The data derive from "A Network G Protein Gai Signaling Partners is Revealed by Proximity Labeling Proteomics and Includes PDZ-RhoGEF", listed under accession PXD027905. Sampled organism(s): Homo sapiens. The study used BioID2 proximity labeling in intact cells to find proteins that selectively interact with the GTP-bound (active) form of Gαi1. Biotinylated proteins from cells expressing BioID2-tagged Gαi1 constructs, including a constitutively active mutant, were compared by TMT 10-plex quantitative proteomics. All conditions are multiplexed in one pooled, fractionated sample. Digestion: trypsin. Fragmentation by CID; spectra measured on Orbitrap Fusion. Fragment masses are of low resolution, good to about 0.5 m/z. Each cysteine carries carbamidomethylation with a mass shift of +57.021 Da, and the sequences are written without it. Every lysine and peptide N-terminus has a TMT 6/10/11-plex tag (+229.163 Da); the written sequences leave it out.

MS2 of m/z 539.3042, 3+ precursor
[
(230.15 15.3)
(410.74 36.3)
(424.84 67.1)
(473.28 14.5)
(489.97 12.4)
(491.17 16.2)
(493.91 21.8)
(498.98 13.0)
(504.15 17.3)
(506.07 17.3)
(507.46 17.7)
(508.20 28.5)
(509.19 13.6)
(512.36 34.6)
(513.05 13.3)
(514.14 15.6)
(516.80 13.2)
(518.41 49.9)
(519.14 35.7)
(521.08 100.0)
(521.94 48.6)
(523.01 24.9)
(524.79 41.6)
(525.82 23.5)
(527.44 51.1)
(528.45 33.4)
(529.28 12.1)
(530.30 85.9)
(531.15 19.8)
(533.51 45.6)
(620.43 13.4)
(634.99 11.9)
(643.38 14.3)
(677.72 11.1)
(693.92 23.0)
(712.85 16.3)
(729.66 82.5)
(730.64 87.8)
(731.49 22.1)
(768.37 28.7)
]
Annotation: b3++ at 424.84; b2-H2O or b4++ at 473.28; b2 at 491.17; b5-H2O++ at 513.05; parent-H2O+++ at 533.51; y9++ at 643.38; y7 at 768.37
Match: TCKPPPQSSR - very high, 99%
Modifications: only the fixed ones
Molecular formula: C63[13C]8H120N18[15N]2O20S
Theoretical neutral mass: 1614.8918 Da
Precursor mass error: -0.6 ppm
Bonds covered: 3 of 9
Measured neutral mass: 1614.891 Da